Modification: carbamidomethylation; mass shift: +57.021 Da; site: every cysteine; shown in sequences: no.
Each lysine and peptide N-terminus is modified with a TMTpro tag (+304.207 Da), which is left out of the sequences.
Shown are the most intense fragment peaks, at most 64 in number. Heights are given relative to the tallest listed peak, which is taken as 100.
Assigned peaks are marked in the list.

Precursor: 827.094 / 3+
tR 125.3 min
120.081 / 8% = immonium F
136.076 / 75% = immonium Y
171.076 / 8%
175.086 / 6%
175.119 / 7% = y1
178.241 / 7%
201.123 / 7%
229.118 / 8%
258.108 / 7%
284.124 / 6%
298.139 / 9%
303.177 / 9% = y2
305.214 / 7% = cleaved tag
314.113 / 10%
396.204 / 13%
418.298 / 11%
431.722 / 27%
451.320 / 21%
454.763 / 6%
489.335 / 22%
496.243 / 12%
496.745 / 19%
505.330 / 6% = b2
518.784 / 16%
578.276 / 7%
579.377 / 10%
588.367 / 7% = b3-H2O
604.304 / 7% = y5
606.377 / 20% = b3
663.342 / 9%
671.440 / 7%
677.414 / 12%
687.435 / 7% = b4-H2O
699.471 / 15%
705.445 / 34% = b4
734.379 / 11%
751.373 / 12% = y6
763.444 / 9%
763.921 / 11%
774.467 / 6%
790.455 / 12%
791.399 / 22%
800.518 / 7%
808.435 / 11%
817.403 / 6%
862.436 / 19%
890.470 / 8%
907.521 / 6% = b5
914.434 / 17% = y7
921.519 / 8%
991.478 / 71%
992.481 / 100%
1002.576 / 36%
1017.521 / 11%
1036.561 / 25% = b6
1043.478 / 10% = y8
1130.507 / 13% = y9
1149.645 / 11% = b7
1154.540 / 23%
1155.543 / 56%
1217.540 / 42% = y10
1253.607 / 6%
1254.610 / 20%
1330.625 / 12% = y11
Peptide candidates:
#1 TVTVW[Oxidation]ELISSEYFTAEQR	strong, 90%
Modifications: oxidation on W5 | Elemental formula: C106[13C]7H172N24[15N]2O36 | Monoisotopic mass: 2478.2603 Da

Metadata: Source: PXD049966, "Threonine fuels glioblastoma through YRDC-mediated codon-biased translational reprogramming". Taxonomy: Homo sapiens. Cell pellets lysed in NP-40 buffer with protease and phosphatase inhibitors; 50 µg protein trypsin-digested, TMTpro labelled, fractionated, and analysed on an Orbitrap Fusion Lumos with MS2 acquisition. Sample details: strain: GSC456; material: glioblastoma stem cells; health: glioblastoma; fraction: 04. Peptides were produced with trypsin as the protease. Spectra were acquired by HCD fragmentation; the instrument was Orbitrap Fusion Lumos.